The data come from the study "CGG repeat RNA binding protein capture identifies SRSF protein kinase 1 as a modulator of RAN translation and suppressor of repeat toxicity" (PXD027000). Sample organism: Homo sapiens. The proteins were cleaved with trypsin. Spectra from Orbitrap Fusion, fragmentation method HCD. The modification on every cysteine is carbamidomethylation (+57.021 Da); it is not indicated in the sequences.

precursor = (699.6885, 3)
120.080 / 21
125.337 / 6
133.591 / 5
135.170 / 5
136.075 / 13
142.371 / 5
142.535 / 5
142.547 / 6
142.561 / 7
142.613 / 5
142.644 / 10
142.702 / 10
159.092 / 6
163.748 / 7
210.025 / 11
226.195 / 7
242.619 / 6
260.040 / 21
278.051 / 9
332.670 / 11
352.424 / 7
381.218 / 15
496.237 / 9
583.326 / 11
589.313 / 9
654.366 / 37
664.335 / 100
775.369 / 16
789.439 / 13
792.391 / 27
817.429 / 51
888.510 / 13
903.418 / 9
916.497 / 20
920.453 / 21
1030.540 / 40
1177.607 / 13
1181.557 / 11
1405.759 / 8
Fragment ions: y3 = 381.218; y6 = 664.335; y6(2+) = 332.670; y7 = 792.391; y8 = 920.453; y10 = 1181.557; b5 = 583.326; b6 = 654.366; b7 = 817.429; b8 = 916.497; b9 = 1030.540; b10 = 1177.607; b10(2+) = 589.313; y7-NH3 = 775.369; y8-NH3 = 903.418; a7 = 789.439; imm. F = 120.080; imm. Y = 136.075
Peptide call: R[Label:13C(6)]SLGYAYVNFQQPADAER[Label:13C(6)] 99%
Mods: a heavy SILAC label on R1 and a heavy SILAC label on R18
Formula: C80[13C]12H137N27O29
Calculated mass: 2096.0478 Da
Bonds covered: 9 of 17
Observed mass: 2096.044 Da